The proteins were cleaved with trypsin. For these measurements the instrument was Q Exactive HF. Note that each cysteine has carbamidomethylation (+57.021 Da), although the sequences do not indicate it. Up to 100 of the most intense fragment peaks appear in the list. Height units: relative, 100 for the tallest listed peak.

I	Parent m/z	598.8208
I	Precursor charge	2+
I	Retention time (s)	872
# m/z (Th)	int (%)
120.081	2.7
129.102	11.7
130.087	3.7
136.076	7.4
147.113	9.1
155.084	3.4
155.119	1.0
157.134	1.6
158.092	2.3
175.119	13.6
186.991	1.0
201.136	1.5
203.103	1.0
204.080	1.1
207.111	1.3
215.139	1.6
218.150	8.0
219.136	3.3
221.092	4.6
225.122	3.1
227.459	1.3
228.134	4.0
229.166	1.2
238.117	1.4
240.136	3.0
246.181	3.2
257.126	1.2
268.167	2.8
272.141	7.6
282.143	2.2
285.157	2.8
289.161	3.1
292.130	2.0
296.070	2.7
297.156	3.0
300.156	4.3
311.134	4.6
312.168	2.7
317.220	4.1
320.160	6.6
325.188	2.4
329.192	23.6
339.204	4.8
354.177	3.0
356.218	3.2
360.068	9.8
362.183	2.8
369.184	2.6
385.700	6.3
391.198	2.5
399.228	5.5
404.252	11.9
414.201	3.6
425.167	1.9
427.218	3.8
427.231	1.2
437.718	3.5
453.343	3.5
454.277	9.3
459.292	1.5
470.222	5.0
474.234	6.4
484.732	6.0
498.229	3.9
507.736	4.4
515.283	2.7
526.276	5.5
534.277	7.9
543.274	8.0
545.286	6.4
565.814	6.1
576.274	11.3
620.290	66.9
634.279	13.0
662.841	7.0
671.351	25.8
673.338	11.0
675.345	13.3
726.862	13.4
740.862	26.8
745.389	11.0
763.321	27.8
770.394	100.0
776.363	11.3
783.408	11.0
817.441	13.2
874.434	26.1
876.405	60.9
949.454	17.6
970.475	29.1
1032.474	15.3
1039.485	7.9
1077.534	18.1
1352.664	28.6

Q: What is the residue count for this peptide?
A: Residues: 14.

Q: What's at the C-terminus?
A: Arginine (R).

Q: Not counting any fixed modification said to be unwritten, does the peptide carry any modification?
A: No, none to report.

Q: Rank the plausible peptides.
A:
#1 LLEAPGAAAGGGGR (99%)

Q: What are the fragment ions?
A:
* 175.12 = y1
* 289.16 = y3
* 474.23 = y6
* 545.29 = y7
* 673.34 = y9
* 770.39 = y10
* 385.70 = y10^2
* 970.48 = y12
* 356.22 = b3
* 158.09 = y1-NH3
* 257.13 = int AAGG
* 297.16 = int APGA